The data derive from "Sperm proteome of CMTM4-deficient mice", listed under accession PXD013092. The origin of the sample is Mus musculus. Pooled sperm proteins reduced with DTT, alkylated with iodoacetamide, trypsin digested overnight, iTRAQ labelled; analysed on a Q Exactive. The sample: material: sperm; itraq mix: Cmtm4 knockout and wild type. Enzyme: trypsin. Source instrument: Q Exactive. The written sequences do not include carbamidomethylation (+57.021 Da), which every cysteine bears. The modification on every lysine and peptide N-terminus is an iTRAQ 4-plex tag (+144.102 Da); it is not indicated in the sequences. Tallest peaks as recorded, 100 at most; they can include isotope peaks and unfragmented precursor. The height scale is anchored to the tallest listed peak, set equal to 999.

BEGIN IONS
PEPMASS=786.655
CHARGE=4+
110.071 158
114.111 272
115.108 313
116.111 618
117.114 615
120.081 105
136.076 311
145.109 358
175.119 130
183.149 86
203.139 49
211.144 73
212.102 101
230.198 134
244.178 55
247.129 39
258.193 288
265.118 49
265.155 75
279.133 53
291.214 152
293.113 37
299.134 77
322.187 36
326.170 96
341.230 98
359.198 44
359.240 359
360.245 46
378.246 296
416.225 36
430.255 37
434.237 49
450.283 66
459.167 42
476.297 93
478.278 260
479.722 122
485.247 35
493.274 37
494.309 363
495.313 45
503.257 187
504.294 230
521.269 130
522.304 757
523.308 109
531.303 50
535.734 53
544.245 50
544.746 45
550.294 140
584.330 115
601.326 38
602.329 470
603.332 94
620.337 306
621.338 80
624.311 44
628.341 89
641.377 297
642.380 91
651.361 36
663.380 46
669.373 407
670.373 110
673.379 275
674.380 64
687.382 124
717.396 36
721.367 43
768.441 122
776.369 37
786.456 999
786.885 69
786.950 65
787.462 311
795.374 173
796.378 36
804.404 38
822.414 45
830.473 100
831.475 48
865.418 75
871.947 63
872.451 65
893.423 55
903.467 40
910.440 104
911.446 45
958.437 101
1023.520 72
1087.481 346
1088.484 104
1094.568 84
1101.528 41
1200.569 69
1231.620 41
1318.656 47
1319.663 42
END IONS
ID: STTSVPLLPNSCPLDVSHAICSIGDSK (high, 99%)
Modified residues: only the fixed ones; Elemental formula: C128[13C]6H223N35[15N]2O45S2; Calculated monoisotopic mass: 3142.5882 Da; Bond coverage: 16 of 26; Protein match: Calicin (Ccin, Q8CDE2); Protein positions: 500-526; Measured neutral mass: 3142.591 Da; Stretches of unproven order: S1-T3, L8-C12, P13-V16, C21-S22
Peak identities: immonium H = 110.071 | reporter = 114.111 | reporter = 115.108 | reporter = 116.111 | reporter = 117.114 | tag ion = 145.109 | y1 = 291.214 | int(PNS) = 299.134 | int(HAI) = 322.187 | int(PLD) = 326.170 | y2 = 378.246 | b3-H2O = 416.225 | b3 = 434.237 | int(PNSC) = 459.167 | y3 = 493.274 | b4-H2O = 503.257 | b4 = 521.269 | y4 = 550.294 | b5-H2O = 602.329 | b5-H2O iso1 = 603.332 | b5 = 620.337 | b5 iso1 = 621.338 | y5 = 663.380 | b6 = 717.396 | b7 = 830.473 | b7 iso1 = 831.475 | y15(2+) = 871.947 | y15(2+) iso1 = 872.451 | y7-NH3 = 893.423 | y7 = 910.440 | y7 iso1 = 911.446 | y8 = 1023.520 | y9 = 1094.568 | y10 = 1231.620 | y11 = 1318.656 | y11 iso1 = 1319.663